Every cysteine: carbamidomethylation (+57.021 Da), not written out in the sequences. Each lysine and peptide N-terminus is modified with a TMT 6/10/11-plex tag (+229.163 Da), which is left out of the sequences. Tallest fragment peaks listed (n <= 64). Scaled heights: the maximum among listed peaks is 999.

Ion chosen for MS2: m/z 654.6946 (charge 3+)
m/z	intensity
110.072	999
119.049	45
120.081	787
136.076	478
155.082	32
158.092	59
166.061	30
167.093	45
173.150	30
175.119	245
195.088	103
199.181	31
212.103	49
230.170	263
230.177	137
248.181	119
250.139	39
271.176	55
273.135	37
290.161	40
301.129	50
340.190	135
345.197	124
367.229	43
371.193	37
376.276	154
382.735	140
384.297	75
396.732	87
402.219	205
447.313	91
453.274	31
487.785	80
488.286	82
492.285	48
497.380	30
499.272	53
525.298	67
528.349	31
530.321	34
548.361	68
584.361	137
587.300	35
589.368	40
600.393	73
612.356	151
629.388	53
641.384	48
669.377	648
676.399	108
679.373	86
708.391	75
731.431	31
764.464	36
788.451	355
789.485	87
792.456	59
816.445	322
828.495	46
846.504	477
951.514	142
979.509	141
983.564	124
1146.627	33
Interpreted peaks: 175.119 [y1 +R], 589.368 [y5], 676.399 [y6 +S], 789.485 [y7 +L], 846.504 [y8 +G], 983.564 [y9 +H], 492.285 [y9++], 1146.627 [y10 +Y], 345.197 [b1 +D], 402.219 [b2 +G], 499.272 [b3 +P], 612.356 [b4 +L], 669.377 [b5 +G], 816.445 [b6 +F], 979.509 [b7 +Y], 587.300 [b9++ +HG], 158.092 [y1-NH3], 271.176 [y2-NH3], 828.495 [y8-H2O], 584.361 [a4], 641.384 [a5], 788.451 [a6], 951.514 [a7], 155.082 [int GP], 167.093 [int HG-CO], 195.088 [int HG], 273.135 [int YH-CO], 301.129 [int YH], 110.072 [immonium H], 120.081 [immonium F], 136.076 [immonium Y], 230.170 [whole tag]
Peptide call: DGPLGFYHGLSSTLLR - 99%
Modified residues: only the fixed ones | Formula: C87[13C]4H141N22[15N]O25 | Calculated mass: 1961.0574 Da | Precursor error: +2.4 ppm | Share of listed intensity explained: 75% | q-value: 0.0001

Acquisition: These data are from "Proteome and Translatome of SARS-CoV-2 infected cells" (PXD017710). Sample from Homo sapiens. Conditions of this sample: run type: fraction series; material: cells; fraction: 8. Protease used: trypsin. Instrument and fragmentation method: Q Exactive HF, HCD.